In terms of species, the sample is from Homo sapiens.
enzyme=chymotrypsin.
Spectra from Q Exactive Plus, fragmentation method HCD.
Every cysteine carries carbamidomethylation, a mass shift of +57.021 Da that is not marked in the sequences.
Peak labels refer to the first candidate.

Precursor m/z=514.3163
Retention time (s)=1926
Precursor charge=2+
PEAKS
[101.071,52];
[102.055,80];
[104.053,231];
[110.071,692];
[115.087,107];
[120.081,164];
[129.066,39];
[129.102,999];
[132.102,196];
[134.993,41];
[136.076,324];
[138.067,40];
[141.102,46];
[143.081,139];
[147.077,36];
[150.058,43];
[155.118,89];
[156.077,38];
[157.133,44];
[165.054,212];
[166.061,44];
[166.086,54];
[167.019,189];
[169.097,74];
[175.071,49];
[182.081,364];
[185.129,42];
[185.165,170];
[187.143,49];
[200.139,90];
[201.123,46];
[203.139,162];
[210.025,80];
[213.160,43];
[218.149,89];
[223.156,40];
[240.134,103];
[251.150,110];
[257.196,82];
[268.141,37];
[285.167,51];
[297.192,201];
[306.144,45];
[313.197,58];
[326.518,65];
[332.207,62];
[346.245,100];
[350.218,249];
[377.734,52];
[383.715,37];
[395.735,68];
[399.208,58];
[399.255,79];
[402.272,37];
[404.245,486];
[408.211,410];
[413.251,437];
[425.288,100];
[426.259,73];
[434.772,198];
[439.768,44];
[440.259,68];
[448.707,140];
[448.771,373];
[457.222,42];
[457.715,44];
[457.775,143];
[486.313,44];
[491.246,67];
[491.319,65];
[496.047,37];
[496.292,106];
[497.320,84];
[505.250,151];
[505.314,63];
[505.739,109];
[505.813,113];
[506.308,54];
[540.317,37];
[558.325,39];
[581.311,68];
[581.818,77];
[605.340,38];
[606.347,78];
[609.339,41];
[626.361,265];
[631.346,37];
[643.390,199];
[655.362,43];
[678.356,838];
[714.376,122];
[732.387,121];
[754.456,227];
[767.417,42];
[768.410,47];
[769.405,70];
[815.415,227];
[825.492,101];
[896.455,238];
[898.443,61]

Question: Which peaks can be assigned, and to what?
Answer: 132.102: y(1); 203.139: y(2); 402.272: y(4); 285.167: b(2); 497.320: b(4); 626.361: b(5); 754.456: b(6); 377.734: b(6) 2+; 825.492: b(7); 413.251: b(7) 2+; 448.771: b(8) 2+; 185.129: y(2)-H2O; 268.141: b(2)-NH3; 609.339: b(5)-NH3; 404.245: b(7)-H2O 2+; 439.768: b(8)-H2O 2+; 440.259: b(8)-NH3 2+; 101.071: a(1); 505.314: precursor-H2O 2+; 102.055: imm(E)

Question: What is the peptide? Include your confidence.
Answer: QRVLEKAAL
How sure: very high, 99%

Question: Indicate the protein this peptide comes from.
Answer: Saccharopine dehydrogenase-like oxidoreductase (SCCPDH, Q8NBX0), residues 53 to 61.

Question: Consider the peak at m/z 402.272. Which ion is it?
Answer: At m/z 402.272 the ion is y(4), which denotes the last 4 residues (KAAL), charge 1+.

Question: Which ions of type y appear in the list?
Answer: y1, y2 and y4.

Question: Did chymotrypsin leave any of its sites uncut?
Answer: 1 (after L4).